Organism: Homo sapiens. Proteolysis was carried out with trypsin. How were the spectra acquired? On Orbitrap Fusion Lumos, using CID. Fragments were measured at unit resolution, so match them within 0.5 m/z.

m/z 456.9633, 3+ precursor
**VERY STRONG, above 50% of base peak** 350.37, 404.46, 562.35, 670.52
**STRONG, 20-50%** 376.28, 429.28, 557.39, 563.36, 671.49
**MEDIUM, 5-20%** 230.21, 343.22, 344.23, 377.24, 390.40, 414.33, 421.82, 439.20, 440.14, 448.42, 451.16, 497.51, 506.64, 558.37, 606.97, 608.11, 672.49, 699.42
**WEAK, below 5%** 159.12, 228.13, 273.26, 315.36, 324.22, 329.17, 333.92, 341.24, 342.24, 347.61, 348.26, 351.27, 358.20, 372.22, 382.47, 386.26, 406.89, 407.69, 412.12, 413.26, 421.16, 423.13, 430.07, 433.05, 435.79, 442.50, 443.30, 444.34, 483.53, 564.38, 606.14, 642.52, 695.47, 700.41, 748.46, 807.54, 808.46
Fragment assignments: 376.28 = y1 +K[TMT6plex], 562.35 = y2 +W, 699.42 = y3 +H, 350.37 = y3 2+, 406.89 = y4 2+ +I, 343.22 = b1 +[TMT6plex]-L, 557.39 = b3 +TL, 670.52 = b4 +I, 807.54 = b5 +H, 404.46 = b5 2+, 497.51 = b6 2+ +W, 451.16 = precursor-H2O 3+, 159.12 = W immonium, 377.24 = y1 iso1, 558.37 = b3 iso1, 563.36 = y2 iso1, 671.49 = b4 iso1, 700.41 = y3 iso1, 808.46 = b5 iso1
Candidate sequences:
  [TMT6plex]-LTLIHWK[TMT6plex] [0.99]
Precursor mass error: -1.0 ppm | Bond coverage: 5 of 6 | Species: Homo sapiens | Residues the ladder does not order: T2-L3